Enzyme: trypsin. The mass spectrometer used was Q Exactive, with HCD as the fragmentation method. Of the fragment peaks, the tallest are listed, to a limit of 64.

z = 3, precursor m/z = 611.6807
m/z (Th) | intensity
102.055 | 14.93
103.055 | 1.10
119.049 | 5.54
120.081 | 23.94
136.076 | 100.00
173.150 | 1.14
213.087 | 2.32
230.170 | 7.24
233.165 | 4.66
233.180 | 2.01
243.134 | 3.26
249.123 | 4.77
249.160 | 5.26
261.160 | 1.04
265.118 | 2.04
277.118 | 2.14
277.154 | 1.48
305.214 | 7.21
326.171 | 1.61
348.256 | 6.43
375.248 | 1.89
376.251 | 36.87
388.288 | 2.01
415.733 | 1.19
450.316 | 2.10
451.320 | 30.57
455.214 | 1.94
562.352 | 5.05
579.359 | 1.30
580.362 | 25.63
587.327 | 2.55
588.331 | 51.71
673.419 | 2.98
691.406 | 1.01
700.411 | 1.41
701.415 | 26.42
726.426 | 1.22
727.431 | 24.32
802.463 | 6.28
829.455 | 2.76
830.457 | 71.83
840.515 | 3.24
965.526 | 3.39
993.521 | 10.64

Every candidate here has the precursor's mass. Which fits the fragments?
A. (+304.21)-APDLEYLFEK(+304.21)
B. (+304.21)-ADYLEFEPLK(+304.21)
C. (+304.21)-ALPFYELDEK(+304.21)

Answer: A

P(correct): 99%
Assignments: 136.076 [imm. Y], 830.457 [b5], 588.331 [b3], 376.251 [b1], 451.320 [y1], 701.415 [b4], 580.362 [y2], 727.431 [y3], 120.081 [imm. F], 102.055 [imm. E], 993.521 [b6], 305.214 [tag ion], 348.256 [a1], 802.463 [a5], 249.160 [internal-YL-CO], 562.352 [y2-H2O], 249.123 [internal-FE-CO], 233.165 [internal-LF-CO], 965.526 [a6], 243.134 [internal-LE], 840.515 [y4], 673.419 [a4], 213.087 [internal-PD], 277.118 [internal-FE], 455.214 [internal-PDLE], 326.171 [internal-PDL], 277.154 [internal-YL], 261.160 [internal-LF]